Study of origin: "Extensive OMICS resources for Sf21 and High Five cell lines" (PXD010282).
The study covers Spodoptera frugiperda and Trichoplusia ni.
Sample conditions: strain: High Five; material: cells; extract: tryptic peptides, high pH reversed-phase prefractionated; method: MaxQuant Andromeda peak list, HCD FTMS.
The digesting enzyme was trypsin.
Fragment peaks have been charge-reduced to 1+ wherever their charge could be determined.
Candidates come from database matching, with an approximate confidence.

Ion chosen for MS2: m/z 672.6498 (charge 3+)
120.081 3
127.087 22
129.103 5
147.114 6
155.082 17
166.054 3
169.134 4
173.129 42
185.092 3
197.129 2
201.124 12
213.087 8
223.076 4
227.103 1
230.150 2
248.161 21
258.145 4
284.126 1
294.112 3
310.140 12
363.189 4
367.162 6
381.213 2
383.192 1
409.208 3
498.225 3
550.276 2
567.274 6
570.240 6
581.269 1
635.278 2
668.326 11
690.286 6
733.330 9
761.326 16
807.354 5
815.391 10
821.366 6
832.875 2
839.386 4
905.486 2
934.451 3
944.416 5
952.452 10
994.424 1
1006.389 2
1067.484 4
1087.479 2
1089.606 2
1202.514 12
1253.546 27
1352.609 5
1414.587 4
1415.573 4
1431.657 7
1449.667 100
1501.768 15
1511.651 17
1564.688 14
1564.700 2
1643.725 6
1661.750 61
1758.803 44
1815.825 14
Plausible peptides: {"SLGPPDPVGEDHFTGFDTK": "99%"}
Formula: C90H130N22O31; Monoisotopic mass: 2014.9272 Da; Intensity explained: 78%; Bond coverage: 15 of 18; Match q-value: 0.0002; Precursor neutral mass: 2014.928 Da; Stretches of unproven order: S1-L2, G9-E10, G15-F16
Annotated peaks:
- 120.081: imm(F)
- 127.087: internal GP-CO
- 129.103: y1-H2O+
- 147.114: y1+
- 155.082: internal GP
- 169.134: internal PV-CO
- 173.129: a2+
- 185.092: internal PD-CO
- 197.129: internal PV
- 201.124: b2+
- 213.087: internal PD
- 230.150: a3+
- 248.161: y2+
- 258.145: b3+
- 310.140: internal PPD
- 363.189: y3+
- 367.162: internal GPPD
- 383.192: internal PVGE
- 409.208: internal PDPV
- 567.274: b6+
- 635.278: internal PVGEDH
- 668.326: y6+
- 815.391: y7+
- 934.451: y8-H2O+
- 952.452: y8+
- 1067.484: y9+
- 1253.546: y11+
- 1352.609: y12+
- 1431.657: b14-H2O+
- 1449.667: b14+
- 1564.688: y14+
- 1643.725: y15-H2O+
- 1661.750: y15+
- 1758.803: y16+
- 1815.825: y17+